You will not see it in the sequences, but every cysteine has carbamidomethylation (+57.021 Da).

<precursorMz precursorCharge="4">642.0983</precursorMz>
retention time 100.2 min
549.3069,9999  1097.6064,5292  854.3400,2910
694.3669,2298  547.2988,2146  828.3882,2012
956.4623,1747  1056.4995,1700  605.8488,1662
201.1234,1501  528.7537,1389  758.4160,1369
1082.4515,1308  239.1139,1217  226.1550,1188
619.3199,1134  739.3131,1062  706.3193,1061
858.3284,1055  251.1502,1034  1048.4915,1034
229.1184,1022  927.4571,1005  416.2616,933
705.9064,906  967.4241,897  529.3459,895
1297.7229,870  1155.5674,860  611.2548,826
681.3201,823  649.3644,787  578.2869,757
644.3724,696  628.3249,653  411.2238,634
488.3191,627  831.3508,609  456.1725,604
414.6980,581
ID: PKPGDGEFVEVISLPKN(+0.98)DLLQRL
Chance of being right: 80%
Alternatives: PKPGDGEFVEVISLPKNDLLQRL via the M+1 peak, 10%
Either deamidation, or the instrument picked a heavier isotope.
Taxon: Homo sapiens
Assignments (first sequence): 226.16 b2 | 414.70 b8^2+ | 416.26 y3 | 456.17 internal PGDGE | 528.75 b10^2+ | 529.35 y4 | 578.29 b11^2+ | 681.32 b7 | 828.39 b8 | 927.46 b9 | 1056.50 b10 | 1155.57 b11

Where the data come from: The sample was prepared from Homo sapiens. The method of fragmentation was HCD.